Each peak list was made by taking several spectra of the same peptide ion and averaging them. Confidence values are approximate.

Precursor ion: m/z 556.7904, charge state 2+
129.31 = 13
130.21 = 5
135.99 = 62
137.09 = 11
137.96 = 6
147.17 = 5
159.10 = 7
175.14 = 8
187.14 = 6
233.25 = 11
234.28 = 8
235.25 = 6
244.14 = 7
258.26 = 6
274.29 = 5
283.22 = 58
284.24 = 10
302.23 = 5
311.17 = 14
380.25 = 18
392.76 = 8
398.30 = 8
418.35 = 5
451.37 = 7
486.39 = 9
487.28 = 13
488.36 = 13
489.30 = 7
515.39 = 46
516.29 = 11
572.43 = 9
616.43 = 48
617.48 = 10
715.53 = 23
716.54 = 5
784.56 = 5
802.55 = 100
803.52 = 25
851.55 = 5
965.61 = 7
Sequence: FYSVTPVSGR
Est. probability: 99%
Calculated mass: 1111.5662 Da
Share of listed intensity explained: 74%
Fragment ions:
129.31 = 13 "n/a"
130.21 = 5 "n/a"
135.99 = 62 "Y immonium"
137.09 = 11 "n/a"
137.96 = 6 "n/a"
147.17 = 5 "n/a"
159.10 = 7 "n/a"
175.14 = 8 "y1"
187.14 = 6 "n/a"
233.25 = 11 "n/a"
234.28 = 8 "n/a"
235.25 = 6 "n/a"
244.14 = 7 "n/a"
258.26 = 6 "y5²⁺"
274.29 = 5 "n/a"
283.22 = 58 "a2"
284.24 = 10 "n/a"
302.23 = 5 "y3-NH3"
311.17 = 14 "b2"
380.25 = 18 "b3-H2O"
392.76 = 8 "y8-H2O²⁺"
398.30 = 8 "b3"
418.35 = 5 "y4"
451.37 = 7 "n/a"
486.39 = 9 "n/a"
487.28 = 13 "n/a"
488.36 = 13 "n/a"
489.30 = 7 "n/a"
515.39 = 46 "y5"
516.29 = 11 "y5+i"
572.43 = 9 "n/a"
616.43 = 48 "y6"
617.48 = 10 "y6+i"
715.53 = 23 "y7"
716.54 = 5 "y7+i"
784.56 = 5 "y8-H2O"
802.55 = 100 "y8"
803.52 = 25 "y8+i"
851.55 = 5 "n/a"
965.61 = 7 "y9"

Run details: The analysed material came from Zea mays. How were the ions fragmented? By HCD. Fragment m/z values are accurate only to about 0.5.